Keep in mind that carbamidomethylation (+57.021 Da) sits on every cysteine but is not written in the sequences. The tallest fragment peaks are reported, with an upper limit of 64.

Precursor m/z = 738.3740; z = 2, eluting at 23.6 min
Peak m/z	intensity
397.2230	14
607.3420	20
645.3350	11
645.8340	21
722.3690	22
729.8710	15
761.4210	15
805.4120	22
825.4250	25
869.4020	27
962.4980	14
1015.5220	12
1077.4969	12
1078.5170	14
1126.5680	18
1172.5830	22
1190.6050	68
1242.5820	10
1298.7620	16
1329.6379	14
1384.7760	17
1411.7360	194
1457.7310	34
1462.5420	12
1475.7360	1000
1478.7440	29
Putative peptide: WVLN[Deamidated]HAM[Oxidation]PIYSK, 0.90
PTMs: deamidation on N4 and oxidation on M7; Molecular formula: C69H102N16O18S; Error: +3.8 ppm; Explained intensity: 76%; Order taken from the database: P8-Y10
Annotation:
ion	m/z
y5	607.3420
y7 +AM[Oxidation]	825.4250
y8 +H	962.4980
y9 +N[Deamidated]	1077.4969
y10 +L	1190.6050
y11++ +V	645.3350
b6	722.3690
b7 +M[Oxidation]	869.4020
b10 +PIY	1242.5820
b11 +S	1329.6379
y7-CH4SO	761.4210
y10-H2O	1172.5830
parent-NH3++	729.8710
parent	1475.7360

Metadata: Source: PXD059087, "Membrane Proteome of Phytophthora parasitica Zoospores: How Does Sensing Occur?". Source organism: Phytophthora nicotianae. Sample conditions: material: zoospore flagella membrane fraction; time: zoospore stage; medium: V8 liquid medium, then 2% water agar for 7 days, zoospores released in water; extract: membrane-enriched (Mem-PER), SDS-PAGE gel band in-gel tryptic digest. Peptides were generated by digestion with trypsin. Mass spectrometer used: timsTOF Pro.